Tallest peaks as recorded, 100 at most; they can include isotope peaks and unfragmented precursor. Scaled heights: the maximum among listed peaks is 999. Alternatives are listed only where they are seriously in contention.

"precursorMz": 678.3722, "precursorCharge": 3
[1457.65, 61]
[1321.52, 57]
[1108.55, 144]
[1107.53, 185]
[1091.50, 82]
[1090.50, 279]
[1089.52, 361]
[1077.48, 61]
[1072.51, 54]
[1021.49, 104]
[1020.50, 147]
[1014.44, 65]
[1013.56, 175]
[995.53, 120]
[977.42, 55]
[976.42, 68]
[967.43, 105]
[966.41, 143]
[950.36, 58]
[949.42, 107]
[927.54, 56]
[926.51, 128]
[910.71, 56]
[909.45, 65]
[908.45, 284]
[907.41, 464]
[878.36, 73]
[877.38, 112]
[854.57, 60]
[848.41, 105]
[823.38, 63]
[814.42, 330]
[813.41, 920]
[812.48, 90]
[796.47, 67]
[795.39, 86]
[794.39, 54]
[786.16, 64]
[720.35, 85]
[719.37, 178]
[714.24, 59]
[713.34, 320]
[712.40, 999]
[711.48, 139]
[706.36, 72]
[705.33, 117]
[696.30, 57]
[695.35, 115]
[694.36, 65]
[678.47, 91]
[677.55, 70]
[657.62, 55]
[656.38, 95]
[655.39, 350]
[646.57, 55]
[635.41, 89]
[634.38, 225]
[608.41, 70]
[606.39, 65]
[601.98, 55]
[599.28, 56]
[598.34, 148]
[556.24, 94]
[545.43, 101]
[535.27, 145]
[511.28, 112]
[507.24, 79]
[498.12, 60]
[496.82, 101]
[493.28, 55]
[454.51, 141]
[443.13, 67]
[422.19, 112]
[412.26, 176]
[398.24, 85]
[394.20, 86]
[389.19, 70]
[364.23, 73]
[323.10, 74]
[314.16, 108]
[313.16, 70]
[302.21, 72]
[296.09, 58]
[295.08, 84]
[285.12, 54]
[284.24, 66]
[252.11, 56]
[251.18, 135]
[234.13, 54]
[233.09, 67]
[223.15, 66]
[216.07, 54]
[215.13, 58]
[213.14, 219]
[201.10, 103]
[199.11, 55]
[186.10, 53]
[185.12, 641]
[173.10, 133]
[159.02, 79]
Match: LVANHVASDISLTGGSVVQR(+10.01)
Match probability: 0.99
Modifications: a heavy SILAC label on R20 | Theoretical neutral mass: 2032.0941 Da | Bonds covered: 17 of 19 | From protein: Protein sel-1 homolog 1 (SEL1L, Q9UBV2) | Location: 320-339 | Precursor neutral mass: 2032.095 Da | Order taken from the database: L1-V2, S8-D9
Peak annotations: 185.12 is y1, 313.16 is y2, 412.26 is y3, 511.28 is y4, 598.34 is y5, 655.39 is y6, 712.40 is y7, 813.41 is y8, 926.51 is y9, 1013.56 is y10, 213.14 is b2, 284.24 is b3, 398.24 is b4, 535.27 is b5, 634.38 is b6, 705.33 is b7, 907.41 is b9, 454.51 is b9^2+, 1020.50 is b10, 1107.53 is b11, 295.08 is y2-H2O, 394.20 is y3-H2O, 493.28 is y4-H2O, 694.36 is y7-H2O, 695.35 is y7-NH3, 795.39 is y8-H2O, 995.53 is y10-H2O, 1089.52 is b11-H2O, 545.43 is b11-H2O^2+, 606.39 is a6, 599.28 is y5 13C, 635.41 is b6 13C, 656.38 is y6 13C, 696.30 is y7-NH3 13C, 713.34 is y7 13C, 814.42 is y8 13C, 927.54 is y9 13C, 1014.44 is y10 13C, 1021.49 is b10 13C, 1090.50 is b11-H2O 13C, 1108.55 is b11 13C

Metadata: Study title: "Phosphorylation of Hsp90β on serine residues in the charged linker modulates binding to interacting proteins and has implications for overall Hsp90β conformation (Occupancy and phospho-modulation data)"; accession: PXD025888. The origin of the sample is Homo sapiens. Analysis was carried out on Orbitrap Fusion. MS2 resolution: low (0.5 m/z tolerance).